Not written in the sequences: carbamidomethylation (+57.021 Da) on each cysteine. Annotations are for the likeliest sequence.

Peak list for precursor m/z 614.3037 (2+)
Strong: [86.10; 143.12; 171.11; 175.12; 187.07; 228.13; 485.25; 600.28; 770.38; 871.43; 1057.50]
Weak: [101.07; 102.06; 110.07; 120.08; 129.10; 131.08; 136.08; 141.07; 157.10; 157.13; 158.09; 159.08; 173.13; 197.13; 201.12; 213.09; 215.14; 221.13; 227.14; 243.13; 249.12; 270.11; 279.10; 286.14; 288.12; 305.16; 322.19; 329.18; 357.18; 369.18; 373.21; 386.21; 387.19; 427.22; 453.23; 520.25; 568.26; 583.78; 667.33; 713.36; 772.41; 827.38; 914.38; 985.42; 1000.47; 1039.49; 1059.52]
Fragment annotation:
175.12,y1 +R
322.19,y2 +F
485.25,y3 +Y
600.28,y4 +D
713.36,y5 +L
770.38,y6 +G
871.43,y7 +T
1000.47,y8 +E
1057.50,y9 +G
171.11,b2 +AV
228.13,b3 +G
357.18,b4 +E
158.09,y1-NH3
305.16,y2-NH3
427.22,y7-H2O 2+
1039.49,y9-H2O
520.25,y9-H2O 2+
143.12,a2
329.18,a4
129.10,int(VG-CO)
131.08,int(TG-CO)
141.07,int(TG-H2O)
157.10,int(VG)
159.08,int(TG)
187.07,int(GE)
270.11,int(GET-H2O)
279.10,int(DY)
286.14,int(VGE)
288.12,int(GET)
86.10,imm. L/I
102.06,imm. E
120.08,imm. F
136.08,imm. Y
Proposed peptide: AVGETGLDYFR 99%
PTMs: none
Calculated mass: 1226.5932 Da
Error: -0.2 ppm
Matched intensity: 87%
Bond coverage: 9 of 10
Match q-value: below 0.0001
Protein: Uncharacterized protein (FRAAL6286, Q0RCB8)
Taxon: Frankia alni
Neutral mass: 1226.593 Da
Residues whose order the peaks leave open: A1-V2

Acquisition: Sample source (organism): Frankia alni ACN14a. Proteins briefly run into SDS-PAGE, excised as a single band, trypsin-digested; peptides analysed by nanoLC-MS/MS on a Q Exactive HF. Sample conditions: strain: ACN14a. Digest: trypsin.